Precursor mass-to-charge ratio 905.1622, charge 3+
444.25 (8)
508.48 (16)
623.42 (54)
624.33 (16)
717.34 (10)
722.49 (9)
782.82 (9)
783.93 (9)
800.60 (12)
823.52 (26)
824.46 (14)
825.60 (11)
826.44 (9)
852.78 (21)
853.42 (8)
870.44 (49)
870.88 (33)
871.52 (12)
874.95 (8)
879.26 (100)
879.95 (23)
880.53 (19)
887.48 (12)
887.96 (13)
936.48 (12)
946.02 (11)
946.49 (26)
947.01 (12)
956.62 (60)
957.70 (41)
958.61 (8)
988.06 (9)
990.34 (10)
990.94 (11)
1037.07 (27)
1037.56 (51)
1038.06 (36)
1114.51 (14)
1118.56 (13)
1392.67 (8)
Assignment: [TMTpro]-STPPIGVPDGFNYQLTVDGK[TMTpro], 0.90
Chemical formula: C111[13C]14H195N25[15N]4O37
Source protein: Metalloprotease (KY5_2645, A0A291Q862)
Organism: Streptomyces formicae
Observed mass: 2712.465 Da
Interpreted peaks: [(879.26, "y13(2+)"), (956.62, "b7"), (623.42, "y3"), (1037.07, "b17-H2O(2+)"), (946.49, "b15(2+)"), (823.52, "y5"), (880.53, "b14-H2O(2+)"), (508.48, "y2"), (624.33, "y3 13C"), (824.46, "y5 13C"), (936.48, "y6"), (800.60, "b5"), (722.49, "y4")]

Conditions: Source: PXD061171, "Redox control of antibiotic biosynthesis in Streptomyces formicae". The specimen is from Streptomyces formicae. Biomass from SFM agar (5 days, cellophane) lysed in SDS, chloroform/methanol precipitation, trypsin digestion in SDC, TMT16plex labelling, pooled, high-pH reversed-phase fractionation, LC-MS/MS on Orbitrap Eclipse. Sample details: material: whole-cell biomass; medium: SFM agar; time: 5 days growth. Proteins were cut into peptides with trypsin. Peptides were fragmented with CID and the spectra were recorded on Orbitrap Eclipse. Expect fragment mass errors of up to 0.5 m/z.